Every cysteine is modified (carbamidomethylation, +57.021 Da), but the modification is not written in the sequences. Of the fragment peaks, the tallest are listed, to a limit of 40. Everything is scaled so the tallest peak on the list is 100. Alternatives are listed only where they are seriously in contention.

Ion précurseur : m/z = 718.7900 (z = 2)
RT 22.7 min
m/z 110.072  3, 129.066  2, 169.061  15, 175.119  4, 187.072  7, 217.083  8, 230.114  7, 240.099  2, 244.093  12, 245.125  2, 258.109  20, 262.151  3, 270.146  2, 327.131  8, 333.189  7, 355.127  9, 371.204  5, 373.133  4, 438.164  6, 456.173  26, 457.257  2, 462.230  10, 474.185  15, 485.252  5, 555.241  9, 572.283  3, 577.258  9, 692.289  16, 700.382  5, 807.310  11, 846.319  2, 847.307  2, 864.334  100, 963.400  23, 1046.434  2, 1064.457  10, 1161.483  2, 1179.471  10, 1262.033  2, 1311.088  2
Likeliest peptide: (+42.01)-SGADTVGDDDEASR [0.90]
Modified residues: acetylation on the N-terminus
Elemental formula: C54H85N17O29
Share of listed intensity explained: 89%
Bonds covered: 12 of 13
Measured neutral mass: 1435.565 Da
Peak labels:
internal GA: 129.07
b2-H2O: 169.06
y1: 175.12
b2: 187.07
internal DT: 217.08
a3: 230.11
b3-H2O: 240.10
internal GAD: 244.09
y2-NH3: 245.13
b3: 258.11
y2: 262.15
y3: 333.19
b4-H2O: 355.13
b4: 373.13
b5-H2O: 456.17
y4: 462.23
b5: 474.19
b6-H2O: 555.24
y5: 577.26
y6: 692.29
y7: 807.31
y8-H2O: 846.32
y8-NH3: 847.31
y8: 864.33
y9: 963.40
y10-H2O: 1046.43
y10: 1064.46
y11-H2O: 1161.48
y11: 1179.47

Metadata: The sample is from Homo sapiens. Precursor fragmentation: HCD.